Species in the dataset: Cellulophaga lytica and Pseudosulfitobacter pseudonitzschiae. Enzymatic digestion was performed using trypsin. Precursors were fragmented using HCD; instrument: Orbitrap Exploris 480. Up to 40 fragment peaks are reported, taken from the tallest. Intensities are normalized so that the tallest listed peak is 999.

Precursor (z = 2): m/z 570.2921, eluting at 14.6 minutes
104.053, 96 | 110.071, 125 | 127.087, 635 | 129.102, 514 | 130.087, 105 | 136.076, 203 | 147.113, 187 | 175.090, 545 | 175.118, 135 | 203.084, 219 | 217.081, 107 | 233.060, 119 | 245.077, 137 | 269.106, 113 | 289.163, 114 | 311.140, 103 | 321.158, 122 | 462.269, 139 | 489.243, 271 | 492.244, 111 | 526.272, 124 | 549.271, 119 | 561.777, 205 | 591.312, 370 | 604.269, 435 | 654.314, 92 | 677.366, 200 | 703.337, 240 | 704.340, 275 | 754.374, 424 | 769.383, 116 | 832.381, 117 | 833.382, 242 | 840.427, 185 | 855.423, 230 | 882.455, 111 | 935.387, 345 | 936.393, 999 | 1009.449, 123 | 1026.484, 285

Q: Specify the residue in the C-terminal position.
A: It is arginine (R).

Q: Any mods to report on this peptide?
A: No modifications to list.

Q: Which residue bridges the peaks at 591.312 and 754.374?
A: Measured gap 163.062 versus residue mass 163.063: a match to tyrosine (Y).

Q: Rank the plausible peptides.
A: {"LGNTYETVSR": "99%"}

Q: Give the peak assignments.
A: {"136.076": "imm Y", "175.118": "y1+", "462.269": "y4+", "549.271": "b5+", "561.777": "precursor-NH3++", "591.312": "y5+", "754.374": "y6+", "855.423": "y7+", "1009.449": "y9-NH3+", "1026.484": "y9+"}

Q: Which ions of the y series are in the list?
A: y1, y4, y5, y6, y7 and y9.

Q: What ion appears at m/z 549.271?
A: The peak at m/z 549.271 belongs to b5+, i.e. the first 5 residues (LGNTY), charge 1+.

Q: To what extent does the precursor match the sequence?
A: +6.8 ppm, based on a calculated m/z of 570.2882.